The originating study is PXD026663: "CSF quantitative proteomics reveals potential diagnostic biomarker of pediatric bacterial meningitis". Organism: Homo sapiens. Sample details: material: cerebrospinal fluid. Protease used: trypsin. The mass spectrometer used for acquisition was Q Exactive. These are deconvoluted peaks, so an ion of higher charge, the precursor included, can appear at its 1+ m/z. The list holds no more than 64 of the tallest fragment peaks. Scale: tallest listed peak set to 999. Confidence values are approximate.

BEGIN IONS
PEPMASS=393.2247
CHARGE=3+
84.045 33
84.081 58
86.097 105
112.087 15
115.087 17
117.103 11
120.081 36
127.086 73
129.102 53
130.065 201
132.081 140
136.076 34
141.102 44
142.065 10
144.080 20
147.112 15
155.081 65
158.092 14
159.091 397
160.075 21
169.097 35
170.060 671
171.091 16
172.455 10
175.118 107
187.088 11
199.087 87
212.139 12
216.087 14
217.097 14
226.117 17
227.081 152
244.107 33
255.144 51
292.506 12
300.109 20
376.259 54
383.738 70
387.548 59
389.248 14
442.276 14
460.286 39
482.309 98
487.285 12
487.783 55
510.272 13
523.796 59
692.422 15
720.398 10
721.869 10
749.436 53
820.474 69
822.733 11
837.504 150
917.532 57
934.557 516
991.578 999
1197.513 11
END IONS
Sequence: WGPAGARPLPR (99%)
Mods: none
Molecular formula: C54H84N18O12
Calculated monoisotopic mass: 1176.6516 Da
Species: Homo sapiens
Neutral mass: 1176.652 Da
Fragment assignments: 991.578 is y10, 934.557 is y9, 159.091 is imm. W, 837.504 is y8, 175.118 is y1, 86.097 is imm. L/I, 482.309 is y4, 127.086 is internal-GP-CO, 383.738 is y7²⁺, 820.474 is y8-NH3, 155.081 is internal-GP, 387.548 is precursor-NH3³⁺, 917.532 is y9-NH3, 487.783 is y10-NH3²⁺, 749.436 is y7-NH3, 255.144 is y2-NH3, 141.102 is internal-PA-CO, 169.097 is internal-PA, 244.107 is b2, 226.117 is internal-GPA, 112.087 is imm. R-NH3, 692.422 is y6-NH3, 158.092 is y1-NH3